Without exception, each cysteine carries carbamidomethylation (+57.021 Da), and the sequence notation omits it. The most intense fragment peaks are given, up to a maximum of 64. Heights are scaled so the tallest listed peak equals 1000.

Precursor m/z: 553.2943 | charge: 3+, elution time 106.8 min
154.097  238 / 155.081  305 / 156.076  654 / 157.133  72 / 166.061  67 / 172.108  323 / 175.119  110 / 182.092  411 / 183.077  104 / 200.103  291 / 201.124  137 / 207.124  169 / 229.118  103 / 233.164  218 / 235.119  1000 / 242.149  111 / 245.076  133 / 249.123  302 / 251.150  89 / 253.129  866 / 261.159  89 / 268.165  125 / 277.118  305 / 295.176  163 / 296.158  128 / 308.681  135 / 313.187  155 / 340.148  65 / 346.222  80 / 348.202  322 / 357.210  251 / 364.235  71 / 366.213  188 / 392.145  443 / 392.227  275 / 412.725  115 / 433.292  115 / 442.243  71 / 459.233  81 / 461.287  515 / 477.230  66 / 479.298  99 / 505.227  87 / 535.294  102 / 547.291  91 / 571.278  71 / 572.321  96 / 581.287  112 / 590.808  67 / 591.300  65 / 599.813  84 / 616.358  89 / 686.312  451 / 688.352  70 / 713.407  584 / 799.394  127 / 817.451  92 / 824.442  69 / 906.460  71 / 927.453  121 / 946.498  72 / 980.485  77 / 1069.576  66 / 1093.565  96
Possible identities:
1) QAIFEDLQPHLLPH 99%
Mods: none; Elemental formula: C77H116N20O21; Monoisotopic mass: 1656.8624 Da; Precursor error: -0.8 ppm; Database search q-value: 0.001; Species: Ruegeria pomeroyi; Measured neutral mass: 1656.861 Da; Termini: one end was not made by the enzyme
Ion assignments:
156.08: y1
172.11: a2
182.09: b2-18
183.08: b2-17
200.10: b2
201.12: internal DL-28
229.12: internal DL
233.16: internal IF-28
235.12: y2-18
242.15: internal LQ
245.08: internal ED
249.12: internal FE-28
251.15: internal HL
253.13: y2
261.16: internal IF
277.12: internal FE
295.18: b3-18
296.16: b3-17
308.68: y5^2+
313.19: b3
348.20: y3-18
357.21: y6^2+
364.24: internal HLL
366.21: y3
392.15: internal FED
412.73: y7-17^2+
442.24: b4-18
461.29: y4-18
479.30: y4
505.23: internal IFED
535.29: y9^2+
547.29: prec-18^3+
581.29: b10-18^2+
590.81: y10-18^2+
591.30: y10-17^2+
599.81: y10^2+
616.36: y5
686.31: b6-18
713.41: y6
799.39: b7-18
824.44: y7-17
927.45: b8-18
1069.58: y9

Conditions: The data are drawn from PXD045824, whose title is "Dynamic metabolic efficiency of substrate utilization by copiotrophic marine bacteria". Species in the dataset: Alteromonas macleodii and Ruegeria pomeroyi DSS-3. Experimental condition: strain: DSS-3; material: cells; medium: acetate. The digestion used trypsin. The experiment used Orbitrap Fusion as its mass spectrometer.